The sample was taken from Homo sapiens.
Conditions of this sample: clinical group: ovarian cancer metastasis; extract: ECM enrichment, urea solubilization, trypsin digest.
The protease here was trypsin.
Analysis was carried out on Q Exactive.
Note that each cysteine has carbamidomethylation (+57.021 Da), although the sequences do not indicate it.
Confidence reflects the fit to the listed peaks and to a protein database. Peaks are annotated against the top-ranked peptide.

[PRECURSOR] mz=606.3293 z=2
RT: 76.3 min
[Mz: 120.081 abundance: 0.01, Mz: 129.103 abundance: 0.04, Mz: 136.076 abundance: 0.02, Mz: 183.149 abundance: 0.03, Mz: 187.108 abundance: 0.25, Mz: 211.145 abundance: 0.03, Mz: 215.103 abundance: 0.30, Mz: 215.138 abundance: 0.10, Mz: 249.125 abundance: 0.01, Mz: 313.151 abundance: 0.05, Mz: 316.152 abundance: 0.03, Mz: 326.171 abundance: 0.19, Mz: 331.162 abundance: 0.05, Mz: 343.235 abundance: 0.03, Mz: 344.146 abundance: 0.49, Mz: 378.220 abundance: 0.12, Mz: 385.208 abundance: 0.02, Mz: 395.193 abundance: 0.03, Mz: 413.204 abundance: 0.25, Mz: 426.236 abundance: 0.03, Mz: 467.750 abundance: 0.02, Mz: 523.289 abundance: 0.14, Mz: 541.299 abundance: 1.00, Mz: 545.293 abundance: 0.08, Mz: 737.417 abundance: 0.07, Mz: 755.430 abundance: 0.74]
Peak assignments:
* 215.138 = y2
* 343.235 = y3
* 545.293 = y5
* 755.430 = y7
* 378.220 = y7++
* 215.103 = b2
* 344.146 = b3
* 737.417 = y7-H2O
* 187.108 = a2
* 316.152 = a3
* 183.149 = internal IP-CO
* 211.145 = internal IP
* 313.151 = internal DSK-H2O
* 326.171 = internal PLD
* 331.162 = internal DSK
* 413.204 = internal PLDS
* 541.299 = internal PLDSK
Best candidate: DVEIPLDSKPV (prob. 99%)
Mods: none | Monoisotopic mass: 1210.6445 Da | Error: -0.4 ppm | Share of listed intensity explained: 92% | Cleavages seen: 6 of 10 | Organism: Homo sapiens | Cleavage: one end was not made by the enzyme | Order not shown by the fragments: D1-V2, P5-L6, D7-S8, P10-V11